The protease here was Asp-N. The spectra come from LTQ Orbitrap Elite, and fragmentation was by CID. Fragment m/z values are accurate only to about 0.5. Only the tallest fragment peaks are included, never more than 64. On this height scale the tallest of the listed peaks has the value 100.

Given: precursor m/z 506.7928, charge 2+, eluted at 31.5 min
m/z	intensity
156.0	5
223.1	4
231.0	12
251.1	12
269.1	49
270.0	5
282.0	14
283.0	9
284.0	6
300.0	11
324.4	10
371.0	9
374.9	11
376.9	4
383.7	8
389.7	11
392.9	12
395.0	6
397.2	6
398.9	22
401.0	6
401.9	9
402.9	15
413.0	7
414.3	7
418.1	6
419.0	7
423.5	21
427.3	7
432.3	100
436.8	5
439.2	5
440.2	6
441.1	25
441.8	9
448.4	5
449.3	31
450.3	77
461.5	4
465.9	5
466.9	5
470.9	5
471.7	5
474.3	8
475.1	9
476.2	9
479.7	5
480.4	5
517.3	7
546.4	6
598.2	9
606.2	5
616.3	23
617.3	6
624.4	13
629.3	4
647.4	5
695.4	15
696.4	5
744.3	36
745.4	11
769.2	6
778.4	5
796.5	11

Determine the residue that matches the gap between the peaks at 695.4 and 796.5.
With a residue mass of 101.0, threonine (T) matches the gap of 101.1.

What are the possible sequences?
DTTAKVKHL - 0.99

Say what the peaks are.
mz,ion
269.1,y2
397.2,y3
624.4,y5
695.4,y6
796.5,y7
398.9,y7++
449.3,y8++
517.3,b5
616.3,b6
744.3,b7
251.1,y2-H2O
778.4,y7-H2O
300.0,b3-H2O
371.0,b4-H2O
598.2,b6-H2O
617.3,b6 M+1
696.4,y6 M+1
745.4,b7 M+1